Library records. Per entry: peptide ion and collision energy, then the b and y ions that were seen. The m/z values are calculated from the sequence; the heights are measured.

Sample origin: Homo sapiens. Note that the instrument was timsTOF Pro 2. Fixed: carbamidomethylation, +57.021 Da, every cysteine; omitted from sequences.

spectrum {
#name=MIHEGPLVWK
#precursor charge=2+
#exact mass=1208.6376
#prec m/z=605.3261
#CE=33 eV
> [333.192, 385] [y2]
> [432.261, 885] [y3]
> [511.233, 1000] [b4]
> [642.397, 577] [y5]
> [699.419, 548] [y6]
> [778.392, 452] [b7]
> [828.461, 375] [y7]
> [877.460, 490] [b8]
> [965.520, 894] [y8]
}

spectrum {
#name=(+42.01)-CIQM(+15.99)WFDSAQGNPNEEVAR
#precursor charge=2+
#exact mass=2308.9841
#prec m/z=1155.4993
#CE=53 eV
> [474.267, 682] [y4]
> [603.310, 539] [y5]
> [814.405, 708] [y7]
> [928.448, 786] [y8]
> [985.470, 597] [y9]
> [1113.528, 1000] [y10]
> [1197.470, 58] [b9]
}

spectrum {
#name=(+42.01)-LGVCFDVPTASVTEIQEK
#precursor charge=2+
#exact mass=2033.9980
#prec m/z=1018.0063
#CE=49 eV
> [276.155, 296] [y2]
> [404.214, 759] [y3]
> [517.298, 433] [y4]
> [619.291, 267] [b5]
> [646.341, 337] [y5]
> [734.318, 315] [b6]
> [747.388, 389] [y6]
> [833.386, 480] [b7]
> [846.457, 285] [y7]
> [933.489, 328] [y8]
> [1004.526, 115] [y9]
> [1102.524, 63] [b10]
> [1105.573, 46] [y10]
> [1189.556, 191] [b11]
> [1202.626, 1000] [y11]
> [1288.624, 111] [b12]
> [1301.695, 204] [y12]
> [1389.672, 98] [b13]
> [1416.722, 91] [y13]
> [1563.790, 83] [y14]
}

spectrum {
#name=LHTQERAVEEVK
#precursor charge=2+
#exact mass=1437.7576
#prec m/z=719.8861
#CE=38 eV
> [251.150, 507] [b2]
> [352.198, 1000] [b3]
> [375.224, 662] [y3]
> [603.335, 164] [y5]
> [836.437, 703] [b7]
> [959.516, 343] [y8]
> [1064.548, 425] [b9]
> [1087.574, 329] [y9]
> [1188.622, 484] [y10]
> [1292.659, 388] [b11]
}

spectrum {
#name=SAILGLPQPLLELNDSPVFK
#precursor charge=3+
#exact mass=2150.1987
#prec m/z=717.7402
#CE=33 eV
> [272.160, 670] [b3]
> [385.245, 380] [b4]
> [442.266, 1000] [b5]
> [490.302, 609] [y4]
> [555.350, 402] [b6]
> [577.334, 207] [y5]
> [780.461, 352] [b8]
> [798.935, 805] [y14++]
> [806.404, 520] [y7]
> [877.514, 436] [b9]
> [919.488, 575] [y8]
> [1048.531, 196] [y9]
> [1161.615, 335] [y10]
}

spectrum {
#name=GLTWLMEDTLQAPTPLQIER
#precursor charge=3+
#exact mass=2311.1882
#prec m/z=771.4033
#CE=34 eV
> [428.748, 795] [y7++]
> [458.240, 956] [b4]
> [477.274, 1000] [y8++]
> [512.793, 847] [y9++]
> [545.304, 569] [y4]
> [702.364, 788] [b6]
> [755.441, 847] [y6]
> [831.407, 606] [b7]
> [856.489, 438] [y7]
> [927.985, 913] [y16++]
> [953.541, 737] [y8]
> [1021.025, 671] [y17++]
> [1024.579, 453] [y9]
> [1047.482, 628] [b9]
> [1160.566, 182] [b10]
> [1359.661, 277] [b12]
}